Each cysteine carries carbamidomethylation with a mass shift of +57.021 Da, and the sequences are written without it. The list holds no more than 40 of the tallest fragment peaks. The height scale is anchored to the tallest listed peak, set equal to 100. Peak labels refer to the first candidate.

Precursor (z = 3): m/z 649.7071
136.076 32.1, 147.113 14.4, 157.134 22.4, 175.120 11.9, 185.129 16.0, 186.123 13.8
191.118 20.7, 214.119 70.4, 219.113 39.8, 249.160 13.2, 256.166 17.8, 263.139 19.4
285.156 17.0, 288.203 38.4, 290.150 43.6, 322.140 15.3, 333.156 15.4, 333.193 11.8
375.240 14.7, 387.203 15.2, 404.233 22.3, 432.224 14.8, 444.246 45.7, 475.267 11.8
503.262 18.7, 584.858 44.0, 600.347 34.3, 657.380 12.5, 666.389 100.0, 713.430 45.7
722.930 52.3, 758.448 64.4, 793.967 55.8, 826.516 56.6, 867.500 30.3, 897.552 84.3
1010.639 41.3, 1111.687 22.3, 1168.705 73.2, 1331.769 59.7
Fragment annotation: 147.11 y1 | 444.25 y4 | 600.35 y5 | 713.43 y6 | 826.52 y7 | 897.55 y8 | 1010.64 y9 | 1111.69 y10 | 1168.71 y11 | 584.86 y11^2 | 1331.77 y12 | 666.39 y12^2 | 722.93 y13^2 | 758.45 y14^2 | 793.97 y15^2 | 867.50 y16^2 | 214.12 b3 | 432.22 b5 | 503.26 b6 | 657.38 y12-H2O^2 | 186.12 a3 | 404.23 a5 | 475.27 a6 | 157.13 AI-CO internal | 185.13 AI internal | 191.12 FA-CO internal | 219.11 FA internal | 256.17 AAI internal | 290.15 FAA internal | 322.14 YGT internal | 136.08 immonium Y
Leading candidate: GGVFAAIYGTLALLRPAEK, 99%
PTMs: none; Precursor mass error: +0.3 ppm; Explained intensity: 88%; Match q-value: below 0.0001; Observed mass: 1946.099 Da

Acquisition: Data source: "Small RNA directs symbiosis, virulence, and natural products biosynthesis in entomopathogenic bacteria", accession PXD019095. Species: Photorhabdus laumondii. The study examines how the Hfq-dependent small RNA ArcZ controls specialized metabolite production in entomopathogenic bacteria by base-pairing with the mRNA of the repressor HexA. Label-free proteomics of bacterial cell pellets was used alongside transcriptomics to describe the regulon. Enzyme: trypsin. Instrument of acquisition: Q Exactive.